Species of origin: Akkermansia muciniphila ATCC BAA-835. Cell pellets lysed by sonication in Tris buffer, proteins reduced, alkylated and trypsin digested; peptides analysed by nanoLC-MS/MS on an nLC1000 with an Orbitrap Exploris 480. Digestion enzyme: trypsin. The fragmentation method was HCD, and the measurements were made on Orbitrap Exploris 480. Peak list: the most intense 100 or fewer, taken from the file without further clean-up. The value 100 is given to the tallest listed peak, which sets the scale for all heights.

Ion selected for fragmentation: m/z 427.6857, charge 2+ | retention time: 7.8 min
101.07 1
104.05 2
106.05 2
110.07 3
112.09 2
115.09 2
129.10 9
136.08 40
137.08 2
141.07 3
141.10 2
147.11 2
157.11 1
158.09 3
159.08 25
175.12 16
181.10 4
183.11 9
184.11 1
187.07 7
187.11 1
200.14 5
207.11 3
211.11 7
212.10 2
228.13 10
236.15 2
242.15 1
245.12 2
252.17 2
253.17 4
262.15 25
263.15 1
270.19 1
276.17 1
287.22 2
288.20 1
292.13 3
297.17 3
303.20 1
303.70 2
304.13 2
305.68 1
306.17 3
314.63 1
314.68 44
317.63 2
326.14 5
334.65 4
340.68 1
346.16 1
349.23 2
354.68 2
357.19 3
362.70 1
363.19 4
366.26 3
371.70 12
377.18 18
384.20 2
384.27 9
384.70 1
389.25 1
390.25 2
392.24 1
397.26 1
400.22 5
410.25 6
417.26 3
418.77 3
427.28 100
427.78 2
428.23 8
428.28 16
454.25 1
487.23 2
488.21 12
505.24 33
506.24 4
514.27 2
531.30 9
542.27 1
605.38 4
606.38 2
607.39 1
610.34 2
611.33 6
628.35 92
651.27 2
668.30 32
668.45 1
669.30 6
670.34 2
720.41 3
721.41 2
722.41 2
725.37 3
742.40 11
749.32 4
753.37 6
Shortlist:
#1 DAYQDSR: 0.99
Molecular formula: C34H51N11O15
Monoisotopic mass: 853.3566 Da
Mass error: +0.3 ppm
Share of listed intensity explained: 33%
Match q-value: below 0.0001
Order not fixed by the main ion series: D1-A2
Labelled peaks: imm. Y (136.08) | y4 (505.24) | y5 (668.30) | y2 (262.15) | a2 (159.08) | y3 (377.18) | y1 (175.12) | y4-NH3 (488.21) | b2 (187.07) | y5 isotope (669.30) | y5-NH3++ (326.14) | y4 isotope (506.24) | y5++ (334.65) | y1-NH3 (158.09) | y5-NH3 (651.27) | imm. R-NH3 (112.09) | imm. Y isotope (137.08) | y4-H2O (487.23) | y2-NH3 (245.12) | y2 isotope (263.15) | imm. Q (101.07) | y1-H2O (157.11)